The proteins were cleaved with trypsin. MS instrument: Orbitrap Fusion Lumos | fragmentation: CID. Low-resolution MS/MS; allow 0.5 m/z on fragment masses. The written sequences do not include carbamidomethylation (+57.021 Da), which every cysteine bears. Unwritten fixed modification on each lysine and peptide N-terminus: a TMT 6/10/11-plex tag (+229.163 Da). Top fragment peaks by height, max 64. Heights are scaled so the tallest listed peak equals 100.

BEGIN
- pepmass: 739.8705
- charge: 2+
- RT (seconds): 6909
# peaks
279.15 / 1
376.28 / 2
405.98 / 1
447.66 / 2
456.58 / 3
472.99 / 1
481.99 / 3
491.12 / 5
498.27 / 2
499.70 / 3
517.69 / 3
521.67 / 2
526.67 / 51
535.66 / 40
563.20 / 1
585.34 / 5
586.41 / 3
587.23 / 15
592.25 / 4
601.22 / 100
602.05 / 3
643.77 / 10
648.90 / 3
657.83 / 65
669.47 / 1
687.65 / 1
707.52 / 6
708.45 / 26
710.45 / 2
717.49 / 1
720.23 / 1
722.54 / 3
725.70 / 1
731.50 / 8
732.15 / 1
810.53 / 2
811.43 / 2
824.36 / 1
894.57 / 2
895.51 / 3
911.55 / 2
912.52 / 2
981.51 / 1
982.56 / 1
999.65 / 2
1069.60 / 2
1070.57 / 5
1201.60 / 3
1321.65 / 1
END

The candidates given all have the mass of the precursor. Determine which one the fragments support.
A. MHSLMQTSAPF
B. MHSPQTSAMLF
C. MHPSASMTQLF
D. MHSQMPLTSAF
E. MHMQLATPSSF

B, sequence MHSPQTSAMLF.

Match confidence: very high
Peak assignments:
- 535.66: b8^2
- 585.34: b3
- 601.22: b9^2